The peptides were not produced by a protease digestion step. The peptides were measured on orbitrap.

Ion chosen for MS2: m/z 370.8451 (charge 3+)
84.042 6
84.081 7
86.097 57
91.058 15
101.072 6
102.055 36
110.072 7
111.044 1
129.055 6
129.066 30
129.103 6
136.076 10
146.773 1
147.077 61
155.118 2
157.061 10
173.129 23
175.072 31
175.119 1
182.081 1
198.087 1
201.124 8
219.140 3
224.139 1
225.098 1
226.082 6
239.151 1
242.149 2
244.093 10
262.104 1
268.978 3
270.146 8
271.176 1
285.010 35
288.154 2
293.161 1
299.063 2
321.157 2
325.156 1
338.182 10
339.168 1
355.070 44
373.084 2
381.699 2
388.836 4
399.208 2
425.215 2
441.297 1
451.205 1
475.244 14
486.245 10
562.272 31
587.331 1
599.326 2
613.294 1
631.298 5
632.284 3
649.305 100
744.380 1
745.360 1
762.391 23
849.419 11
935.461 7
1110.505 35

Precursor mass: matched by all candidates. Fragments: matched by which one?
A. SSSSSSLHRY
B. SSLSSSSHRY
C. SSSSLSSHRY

Answer: C

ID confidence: confident, 99%
Ions assigned: 86.097 L/I immonium | 110.072 H immonium | 136.076 Y immonium | 147.077 a2+ | 157.061 b2-H2O+ | 173.129 internal-SL-CO | 175.072 b2+ | 182.081 y1+ | 201.124 internal-SL | 225.098 internal-SH | 244.093 b3-H2O+ | 262.104 b3+ | 270.146 internal-SSL-H2O | 288.154 internal-SSL | 321.157 y2-NH3+ | 325.156 y5++ | 338.182 y2+ | 381.699 y6++ | 425.215 y7++ | 475.244 y3+ | 562.272 y4+ | 631.298 y5-H2O+ | 632.284 y5-NH3+ | 649.305 y5+ | 744.380 y6-H2O+ | 745.360 y6-NH3+ | 762.391 y6+ | 849.419 y7+